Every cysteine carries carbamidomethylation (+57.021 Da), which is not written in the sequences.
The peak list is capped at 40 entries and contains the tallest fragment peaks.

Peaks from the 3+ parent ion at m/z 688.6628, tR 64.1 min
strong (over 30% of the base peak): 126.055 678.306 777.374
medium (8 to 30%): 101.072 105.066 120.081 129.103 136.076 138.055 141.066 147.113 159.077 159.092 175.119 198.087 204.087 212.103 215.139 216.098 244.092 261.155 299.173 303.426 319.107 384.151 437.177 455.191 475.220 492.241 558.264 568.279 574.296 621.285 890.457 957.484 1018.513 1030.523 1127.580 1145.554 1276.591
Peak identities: y1+ (175.119); y2+ (492.241); y3+ (621.285); y4+ (678.306); y5+ (777.374); y6+ (890.457); y7+ (1018.513); b2+ (159.077); y2-NH3+ (475.220); b2-H2O+ (141.066); b3-H2O+ (212.103); b5-NH3+ (384.151); b6-NH3+ (455.191); b7-NH3+ (568.279); internal-SQ-H2O (198.087); internal-SQ (216.098); internal-DGA (244.092); internal-NAL (299.173); Imm-Q (101.072)
Ranked matches:
* GTAGNALMDGASQLVGEN[HexNAc]R (0.40)
Measured neutral mass: 2062.967 Da

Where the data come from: Organisms in this study: Homo sapiens and Mus musculus. The protease here was trypsin. The technique used to fragment the peptides was HCD.